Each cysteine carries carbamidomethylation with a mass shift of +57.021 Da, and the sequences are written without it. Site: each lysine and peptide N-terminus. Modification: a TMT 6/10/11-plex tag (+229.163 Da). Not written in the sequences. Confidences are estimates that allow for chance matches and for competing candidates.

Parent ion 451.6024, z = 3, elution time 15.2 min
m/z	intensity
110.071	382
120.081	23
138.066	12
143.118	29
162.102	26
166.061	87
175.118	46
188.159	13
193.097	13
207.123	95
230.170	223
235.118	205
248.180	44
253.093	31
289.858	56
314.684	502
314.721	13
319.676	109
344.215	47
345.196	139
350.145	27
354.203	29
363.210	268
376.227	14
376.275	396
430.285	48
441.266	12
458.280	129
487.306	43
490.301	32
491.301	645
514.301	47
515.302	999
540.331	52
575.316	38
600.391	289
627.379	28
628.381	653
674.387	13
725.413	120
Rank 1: DLGIPHDK
Assignment confidence: 99%
Modified residues: only the fixed ones | Intensity explained: 87% | Protein match: Acetyl-CoA C-acyltransferase (D0Y83_11465, A0A222EVD0)
Peak identities:
| m/z | ion |
|---|---|
| 110.07 | imm(H) |
| 207.12 | PH-CO internal |
| 230.17 | intact tag |
| 235.12 | PH internal |
| 253.09 | HD internal |
| 314.68 | y3(2+) |
| 345.20 | b1 |
| 350.15 | PHD internal |
| 354.20 | y4-H2O(2+) |
| 363.21 | y4(2+) |
| 376.28 | y1 |
| 430.29 | a2 |
| 458.28 | b2 |
| 487.31 | a3 |
| 491.30 | y2 |
| 515.30 | b3 |
| 600.39 | a4 |
| 628.38 | b4 |
| 725.41 | y4 |

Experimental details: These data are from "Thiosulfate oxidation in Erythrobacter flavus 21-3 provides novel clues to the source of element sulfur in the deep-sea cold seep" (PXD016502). Organism(s): Qipengyuania flava. Sample conditions: strain: 21-3; genome: CP032228; material: cells; genotype: wild type; medium: 2216E marine broth in artificial seawater. enzyme=trypsin. Instrument and fragmentation method: Q Exactive Plus, HCD.